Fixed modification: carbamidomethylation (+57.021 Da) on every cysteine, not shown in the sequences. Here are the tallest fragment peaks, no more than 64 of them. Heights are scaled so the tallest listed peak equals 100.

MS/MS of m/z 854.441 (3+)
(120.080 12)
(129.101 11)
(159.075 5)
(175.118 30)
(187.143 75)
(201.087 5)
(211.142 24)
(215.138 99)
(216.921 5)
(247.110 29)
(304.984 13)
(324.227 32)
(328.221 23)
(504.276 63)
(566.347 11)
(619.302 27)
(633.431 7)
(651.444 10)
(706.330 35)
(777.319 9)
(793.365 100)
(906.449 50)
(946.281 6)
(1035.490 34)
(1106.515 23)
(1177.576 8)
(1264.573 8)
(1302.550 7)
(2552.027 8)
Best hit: TLLPLLLESSTESAAEISSN(deam)SLER
Reliability: 0.99
Elemental formula: C109H185N27O43; Cleavages seen: 10 of 23; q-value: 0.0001; Protein's organism: Mus musculus; Residues the ladder does not order: T1-L2, P4-L6, L7-A15, S21-E23
Labelled peaks:
159.075 → internal-SA
175.118 → y1
187.143 → a2
201.087 → internal-AE
211.142 → internal-LP
215.138 → b2
324.227 → internal-LLP
328.221 → b3
504.276 → y4
619.302 → y5
633.431 → b6-H2O
651.444 → b6
706.330 → y6
793.365 → y7
906.449 → y8
1035.490 → y9

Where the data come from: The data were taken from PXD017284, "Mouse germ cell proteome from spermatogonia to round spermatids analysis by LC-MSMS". The biological material was derived from Mus musculus. Sample conditions: material: male germ cells; fraction: fraction 2. Proteins were proteolysed with trypsin. Measured on Q Exactive HF (HCD).